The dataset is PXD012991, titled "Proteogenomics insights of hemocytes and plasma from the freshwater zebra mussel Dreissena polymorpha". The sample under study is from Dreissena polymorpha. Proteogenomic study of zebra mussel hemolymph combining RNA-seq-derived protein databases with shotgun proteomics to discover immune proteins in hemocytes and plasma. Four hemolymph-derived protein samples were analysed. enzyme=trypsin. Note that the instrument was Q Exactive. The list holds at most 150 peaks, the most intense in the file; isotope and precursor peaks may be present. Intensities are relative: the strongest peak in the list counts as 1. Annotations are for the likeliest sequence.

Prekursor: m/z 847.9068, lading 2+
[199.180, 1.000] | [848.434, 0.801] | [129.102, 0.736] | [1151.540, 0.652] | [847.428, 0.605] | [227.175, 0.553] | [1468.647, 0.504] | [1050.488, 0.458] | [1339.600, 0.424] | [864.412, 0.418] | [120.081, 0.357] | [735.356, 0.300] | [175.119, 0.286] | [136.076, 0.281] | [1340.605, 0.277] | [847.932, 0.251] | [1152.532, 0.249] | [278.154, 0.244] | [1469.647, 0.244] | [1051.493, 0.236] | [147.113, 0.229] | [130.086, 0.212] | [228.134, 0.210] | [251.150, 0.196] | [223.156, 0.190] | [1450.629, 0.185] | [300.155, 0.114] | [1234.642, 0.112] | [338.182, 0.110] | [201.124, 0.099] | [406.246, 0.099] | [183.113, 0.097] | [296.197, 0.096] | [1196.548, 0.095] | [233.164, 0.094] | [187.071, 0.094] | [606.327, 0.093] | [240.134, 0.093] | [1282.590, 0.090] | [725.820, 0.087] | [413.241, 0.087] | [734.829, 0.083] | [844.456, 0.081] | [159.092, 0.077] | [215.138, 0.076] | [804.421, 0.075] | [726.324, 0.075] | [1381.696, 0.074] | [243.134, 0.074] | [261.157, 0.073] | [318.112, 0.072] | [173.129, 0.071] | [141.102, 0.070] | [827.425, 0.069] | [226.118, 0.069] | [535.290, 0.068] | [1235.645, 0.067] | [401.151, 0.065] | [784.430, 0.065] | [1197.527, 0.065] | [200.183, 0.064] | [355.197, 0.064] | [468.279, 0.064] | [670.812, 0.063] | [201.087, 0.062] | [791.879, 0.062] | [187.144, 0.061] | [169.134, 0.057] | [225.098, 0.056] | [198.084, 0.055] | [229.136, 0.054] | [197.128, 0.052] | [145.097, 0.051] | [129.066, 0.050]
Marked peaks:
147.11,y1 +K
278.15,y2 +M
406.25,y3 +K
535.29,y4 +E
606.33,y5 +A
864.41,y7 +EE
1050.49,y8 +W
1151.54,y9 +T
1282.59,y10 +M
1339.60,y11 +G
1468.65,y12 +E
734.83,y12(2+)
227.18,b2 +IL
413.24,b4 +EG
129.10,y1-H2O
130.09,y1-NH3
1450.63,y12-H2O
725.82,y12-H2O(2+)
199.18,a2
187.07,internal-EG
201.09,internal-EA
215.14,internal-LE-CO
243.13,internal-LE
300.16,internal-LEG
318.11,internal-EGM
159.09,imm. W
200.18,a2 M+1
726.32,y12-H2O(2+) M+1
1051.49,y8 M+1
1340.61,y11 M+1
1469.65,y12 M+1
Sequence: ILEGMTWEEAEKMK, high
Elemental formula: C74H119N17O24S2 | Bonds covered: 11 of 13 | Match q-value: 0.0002 | Observed mass: 1693.799 Da